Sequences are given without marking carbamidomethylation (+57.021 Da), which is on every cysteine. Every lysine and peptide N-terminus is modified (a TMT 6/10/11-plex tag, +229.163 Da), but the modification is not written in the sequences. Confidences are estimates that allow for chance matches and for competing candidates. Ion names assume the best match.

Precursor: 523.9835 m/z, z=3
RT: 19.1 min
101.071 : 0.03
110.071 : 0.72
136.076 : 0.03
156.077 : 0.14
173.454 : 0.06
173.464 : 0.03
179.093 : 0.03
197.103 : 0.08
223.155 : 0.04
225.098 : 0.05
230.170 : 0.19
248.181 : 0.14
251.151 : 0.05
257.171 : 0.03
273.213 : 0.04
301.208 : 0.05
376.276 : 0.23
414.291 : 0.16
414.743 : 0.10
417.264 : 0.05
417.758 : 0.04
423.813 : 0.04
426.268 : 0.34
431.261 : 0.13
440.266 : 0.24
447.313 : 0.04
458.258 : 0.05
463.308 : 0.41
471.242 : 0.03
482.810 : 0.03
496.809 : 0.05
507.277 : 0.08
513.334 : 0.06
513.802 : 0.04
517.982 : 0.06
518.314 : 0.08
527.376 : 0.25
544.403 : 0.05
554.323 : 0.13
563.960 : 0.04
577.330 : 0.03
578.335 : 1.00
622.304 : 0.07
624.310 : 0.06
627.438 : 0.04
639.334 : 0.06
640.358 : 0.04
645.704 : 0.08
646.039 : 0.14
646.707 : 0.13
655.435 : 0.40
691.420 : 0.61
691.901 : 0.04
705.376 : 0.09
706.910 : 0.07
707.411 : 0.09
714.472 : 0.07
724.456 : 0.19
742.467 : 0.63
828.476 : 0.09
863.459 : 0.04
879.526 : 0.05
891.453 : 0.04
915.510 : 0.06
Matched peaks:
y1: 376.28
y2: 463.31
y3: 578.34
y4: 691.42
y5: 828.48
y5²⁺: 414.74
y6: 915.51
y6²⁺: 458.26
b1: 301.21
b2: 414.29
b3: 527.38
b4: 655.44
b5: 742.47
b6: 879.53
b6²⁺: 440.27
b7²⁺: 496.81
b8²⁺: 554.32
y2-H2O²⁺: 223.16
b5-H2O: 724.46
b6-H2O²⁺: 431.26
a1: 273.21
a4: 627.44
a5: 714.47
prec-H2O³⁺: 517.98
prec-NH3³⁺: 518.31
int. SH-CO: 197.10
int. SH: 225.10
int. HI: 251.15
imm Q: 101.07
imm H: 110.07
whole tag: 230.17
Rank 1: AILQSHIDSK
Estimated probability: 99%
Next best: nothing close
Theoretical neutral mass: 1568.9292 Da
Bond coverage: 9 of 9

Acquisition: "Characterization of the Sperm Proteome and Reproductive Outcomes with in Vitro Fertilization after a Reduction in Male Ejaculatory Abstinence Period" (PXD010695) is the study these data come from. Material from Homo sapiens was analysed. Recorded for this sample: material: sperm from semen; clinical group: normal. Proteins were digested with trypsin. Acquired on Orbitrap Fusion with HCD.